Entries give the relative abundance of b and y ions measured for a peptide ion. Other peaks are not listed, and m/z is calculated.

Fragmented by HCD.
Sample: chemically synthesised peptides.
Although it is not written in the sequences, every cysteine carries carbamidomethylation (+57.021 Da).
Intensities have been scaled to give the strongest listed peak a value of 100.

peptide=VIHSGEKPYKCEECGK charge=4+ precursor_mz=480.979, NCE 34
147.113	12	y_1
204.134	11	y_2
213.160	7	b_2
350.219	13	b_3
364.165	20	y_3
376.208	2	b_7^2
390.835	24	y_9^3
391.644	5	y_6^2
437.251	3	b_4
455.691	11	y_7^2
493.208	13	y_4
524.566	12	y_13^3
537.223	16	y_8^2
570.252	100	y_14^3
585.750	52	y_9^2
607.947	10	y_15^3
622.250	9	y_5
623.315	7	b_6
649.797	10	y_10^2
742.829	13	y_12^2
751.410	2	b_7
782.281	35	y_6
786.345	47	y_13^2
854.875	2	y_14^2
910.376	21	y_7
1073.439	7	y_8
1170.492	16	y_9

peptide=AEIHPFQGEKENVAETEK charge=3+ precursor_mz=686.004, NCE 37
147.113	86	y_1
201.087	100	b_2
226.119	14	b_4^2
276.155	32	y_2
377.203	77	y_3
451.230	73	b_4
506.246	24	y_4
524.269	21	y_9^2
577.283	66	y_5
676.351	19	y_6
681.331	14	y_12^2
695.351	19	b_6
754.865	14	y_13^2
790.394	39	y_7
803.391	70	y_14^2
823.410	13	b_7
880.431	19	b_8
919.437	40	y_8
1009.474	33	b_9
1047.532	13	y_9
1176.574	12	y_10
1233.596	26	y_11

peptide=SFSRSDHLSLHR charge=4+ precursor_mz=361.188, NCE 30
156.593	3	y_2^2
175.119	58	y_1
213.135	1	y_3^2
235.108	4	b_2
254.817	1	y_6^3
256.651	4	y_4^2
312.178	20	y_2
313.193	7	y_5^2
381.722	5	y_6^2
403.215	17	y_10^3
409.183	2	b_7^2
423.211	1	b_11^3
425.262	23	y_3
465.725	4	b_8^2
478.241	2	b_4
482.752	1	y_8^2
509.241	2	b_9^2
512.294	100	y_4
604.318	2	y_10^2
625.378	26	y_5
680.300	5	b_6

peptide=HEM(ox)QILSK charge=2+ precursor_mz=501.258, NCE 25
147.113	63	y_1
234.145	100	y_2
267.109	45	b_2
347.229	31	y_3
384.689	10	b_6^2
428.205	12	b_7^2
655.287	52	b_5
735.407	46	y_6
768.371	71	b_6
855.403	34	b_7
864.450	56	y_7

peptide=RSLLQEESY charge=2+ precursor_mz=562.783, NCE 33
182.081	99	y_1
235.658	1	b_4^2
244.140	4	b_2
269.113	73	y_2
299.687	5	b_5^2
357.224	17	b_3
364.208	4	b_6^2
398.156	2	y_3
470.309	59	b_4
472.246	3	b_8^2
598.367	73	b_5
727.410	76	b_6
856.452	100	b_7
943.484	43	b_8